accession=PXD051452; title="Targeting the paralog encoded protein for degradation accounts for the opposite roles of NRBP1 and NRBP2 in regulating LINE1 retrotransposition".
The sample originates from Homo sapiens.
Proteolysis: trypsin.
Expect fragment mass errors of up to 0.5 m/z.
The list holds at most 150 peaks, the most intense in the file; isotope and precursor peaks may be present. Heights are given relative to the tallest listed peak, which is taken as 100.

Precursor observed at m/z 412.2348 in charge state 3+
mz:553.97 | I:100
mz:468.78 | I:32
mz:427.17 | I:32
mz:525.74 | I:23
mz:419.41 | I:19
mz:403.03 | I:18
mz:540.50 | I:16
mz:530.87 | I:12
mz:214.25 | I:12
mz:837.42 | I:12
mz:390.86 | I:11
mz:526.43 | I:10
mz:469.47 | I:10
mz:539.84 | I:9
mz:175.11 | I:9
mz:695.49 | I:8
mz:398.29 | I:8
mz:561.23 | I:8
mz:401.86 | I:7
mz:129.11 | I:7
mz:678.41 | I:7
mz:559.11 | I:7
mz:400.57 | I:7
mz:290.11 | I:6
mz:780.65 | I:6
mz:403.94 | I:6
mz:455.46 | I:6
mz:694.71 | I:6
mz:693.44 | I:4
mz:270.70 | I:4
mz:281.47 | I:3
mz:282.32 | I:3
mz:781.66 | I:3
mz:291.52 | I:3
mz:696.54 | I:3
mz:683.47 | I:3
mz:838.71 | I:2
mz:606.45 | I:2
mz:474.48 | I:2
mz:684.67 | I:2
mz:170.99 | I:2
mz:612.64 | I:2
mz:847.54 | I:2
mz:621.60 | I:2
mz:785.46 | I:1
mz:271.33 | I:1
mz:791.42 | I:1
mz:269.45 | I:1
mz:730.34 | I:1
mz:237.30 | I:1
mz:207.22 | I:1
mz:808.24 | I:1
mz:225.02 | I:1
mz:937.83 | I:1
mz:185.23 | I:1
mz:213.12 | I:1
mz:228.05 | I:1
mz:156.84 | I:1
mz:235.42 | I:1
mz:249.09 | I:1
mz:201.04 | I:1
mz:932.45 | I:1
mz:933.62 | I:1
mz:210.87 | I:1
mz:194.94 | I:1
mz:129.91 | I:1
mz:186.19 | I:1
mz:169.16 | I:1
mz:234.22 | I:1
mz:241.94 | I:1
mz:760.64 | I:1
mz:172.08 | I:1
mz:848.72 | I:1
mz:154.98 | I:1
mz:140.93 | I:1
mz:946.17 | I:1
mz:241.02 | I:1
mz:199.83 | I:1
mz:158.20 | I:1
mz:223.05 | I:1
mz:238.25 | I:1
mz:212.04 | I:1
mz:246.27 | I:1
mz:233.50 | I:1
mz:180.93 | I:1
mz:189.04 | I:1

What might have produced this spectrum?
KGLVGPE[Methyl]LHDR
Probability correct: 90%

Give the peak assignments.
  175.11 y1 +R
  290.11 y2 +D
  427.17 y3 +H
  214.25 y3^2
  270.70 y4^2 +L
  683.47 y5 +E[Methyl]
  390.86 y6^2 +P
  837.42 y7 +G
  419.41 y7^2
  468.78 y8^2 +V
  525.74 y9^2 +L
  553.97 y10^2 +G
  398.29 b4
  695.49 b7 +GPE[Methyl]
  530.87 b10^2 +LHD
  678.41 b7-17
  696.54 b7 isotope

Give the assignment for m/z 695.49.
The peak at m/z 695.49 is assigned to b7, which represents the first 7 residues (KGLVGPE), charge 1+.